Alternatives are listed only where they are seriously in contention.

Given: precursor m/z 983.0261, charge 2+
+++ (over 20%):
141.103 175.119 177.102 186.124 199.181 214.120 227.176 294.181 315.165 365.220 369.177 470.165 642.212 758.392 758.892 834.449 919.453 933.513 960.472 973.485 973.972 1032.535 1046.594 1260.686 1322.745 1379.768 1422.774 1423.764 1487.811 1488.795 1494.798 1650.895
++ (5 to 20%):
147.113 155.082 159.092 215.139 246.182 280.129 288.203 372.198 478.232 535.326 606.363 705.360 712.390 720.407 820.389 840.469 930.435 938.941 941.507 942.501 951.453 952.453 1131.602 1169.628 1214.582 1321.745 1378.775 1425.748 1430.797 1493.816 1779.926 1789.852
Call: [+57.0215]-KEYGGLDVLVNNAGIAFK
Posterior probability: 0.55
Alternatives: K[+57.0215]EYGGLDVLVNNAGIAFK, probability 0.35
The fragments leave the site open.
Source protein: Carbonyl reductase [NADPH] 1 (CBR1, P16152); Residues: 79-96; Species: Homo sapiens; Precursor neutral mass: 1964.038 Da
Ions assigned for the leading candidate:
m/z 147.11: y1
m/z 186.12: b1
m/z 294.18: y2
m/z 315.17: b2
m/z 365.22: y3
m/z 478.23: b3
m/z 535.33: y5
m/z 606.36: y6
m/z 705.36: b6
m/z 720.41: y7
m/z 820.39: b7
m/z 834.45: y8
m/z 919.45: b8
m/z 933.51: y9
m/z 1032.54: b9
m/z 1046.59: y10
m/z 1131.60: b10
m/z 1260.69: y12
m/z 1430.80: y14
m/z 1487.81: y15
m/z 1650.90: y16
m/z 1779.93: y17

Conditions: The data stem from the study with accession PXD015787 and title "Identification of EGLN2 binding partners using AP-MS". Derived from Homo sapiens. Proteolytic enzyme: trypsin. Acquired on Q Exactive with HCD.